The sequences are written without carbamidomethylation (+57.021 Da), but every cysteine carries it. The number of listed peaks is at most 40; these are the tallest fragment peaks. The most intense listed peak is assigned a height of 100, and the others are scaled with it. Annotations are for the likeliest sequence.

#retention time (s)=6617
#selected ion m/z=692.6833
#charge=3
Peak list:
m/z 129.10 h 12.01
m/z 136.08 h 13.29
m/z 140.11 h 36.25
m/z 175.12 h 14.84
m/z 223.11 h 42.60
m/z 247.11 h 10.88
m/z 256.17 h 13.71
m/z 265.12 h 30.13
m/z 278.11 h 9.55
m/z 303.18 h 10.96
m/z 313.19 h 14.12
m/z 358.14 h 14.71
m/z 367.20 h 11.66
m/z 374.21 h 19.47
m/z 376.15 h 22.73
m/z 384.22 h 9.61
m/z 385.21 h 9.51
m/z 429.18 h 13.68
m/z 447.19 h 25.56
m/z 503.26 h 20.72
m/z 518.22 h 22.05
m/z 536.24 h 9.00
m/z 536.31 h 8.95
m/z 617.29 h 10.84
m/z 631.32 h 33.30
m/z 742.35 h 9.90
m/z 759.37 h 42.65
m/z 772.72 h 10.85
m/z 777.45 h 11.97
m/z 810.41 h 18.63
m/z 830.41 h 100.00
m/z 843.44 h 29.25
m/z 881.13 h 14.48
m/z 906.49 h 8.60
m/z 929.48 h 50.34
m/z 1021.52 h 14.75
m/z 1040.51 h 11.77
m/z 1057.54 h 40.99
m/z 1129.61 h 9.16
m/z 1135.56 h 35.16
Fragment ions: y1+ = 175.12, y2+ = 303.18, y3+ = 374.21, y4+ = 503.26, y5+ = 631.32, y6+ = 759.37, y7+ = 830.41, y8+ = 929.48, y9+ = 1057.54, b5+ = 536.24, y6-NH3+ = 742.35, y9-NH3+ = 1040.51, b3-H2O+ = 376.15, b4-H2O+ = 447.19, b5-H2O+ = 518.22, b6-H2O+ = 617.29, a2+ = 265.12, int AK[+56.0262] = 256.17, int K[+56.0262]Q = 313.19, int EAK[+56.0262]-H2O = 367.20, int AK[+56.0262]Q = 384.22, int EAK[+56.0262] = 385.21, Imm-Y = 136.08
Likeliest peptide: EYTAAVEAK[+56.0262]QVAQQEAQR
Chance of being right: 90%
Alternatives: none in contention
Mods: propionylation on K9; Theoretical neutral mass: 2075.0283 Da; Mass error: -0.1 ppm; Matched intensity: 64%; Species: Homo sapiens; Stretches of unproven order: E1-A5, V6-K9

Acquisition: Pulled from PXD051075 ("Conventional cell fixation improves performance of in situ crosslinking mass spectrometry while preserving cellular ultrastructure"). Species in the dataset: Escherichia coli and Homo sapiens. Sample details: strain: A549; material: cells; treatment: 4% formaldehyde fixation; dose: 1 mM labeling reagent; time: 30 min labeling; medium: Ham's F-12K with 10% FBS. Proteins were digested with trypsin. Fragment spectra were generated by HCD and measured on Orbitrap Eclipse.